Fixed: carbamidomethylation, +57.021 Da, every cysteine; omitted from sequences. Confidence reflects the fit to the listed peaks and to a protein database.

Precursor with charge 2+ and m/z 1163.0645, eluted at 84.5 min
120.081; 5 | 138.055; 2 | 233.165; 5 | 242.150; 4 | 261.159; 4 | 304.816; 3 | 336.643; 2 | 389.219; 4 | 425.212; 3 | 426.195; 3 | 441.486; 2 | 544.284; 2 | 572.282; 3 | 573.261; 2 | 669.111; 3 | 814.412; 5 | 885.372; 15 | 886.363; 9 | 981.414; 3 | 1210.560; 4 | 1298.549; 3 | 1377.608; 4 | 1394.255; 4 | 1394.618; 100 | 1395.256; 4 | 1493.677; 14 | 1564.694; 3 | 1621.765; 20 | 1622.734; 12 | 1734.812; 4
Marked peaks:
120.081  imm. F
233.165  a2
242.150  internal-LQ
261.159  b2
389.219  b3
572.282  b5-H2O
573.261  b5-NH3
814.412  b8-NH3
885.372  y6
1377.608  y11-NH3
1394.618  y11
1493.677  y12
1564.694  y13
1621.765  y14
1734.812  y15
Leading candidate: FLQNSLGAVPSPIDCYLCNR picked at isotope +1
Assignment confidence: probable, 90%
Modified residues: only the fixed ones
Chemical formula: C101H158N28O31S2
Calculated monoisotopic mass: 2323.1089 Da
Backbone bonds with an ion: 8 of 19
Protein: Cystathionine gamma-lyase (CTH, P32929)
Location: 238-257

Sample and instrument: Sample origin: Homo sapiens. Protein digestion was performed with trypsin. These are HCD spectra.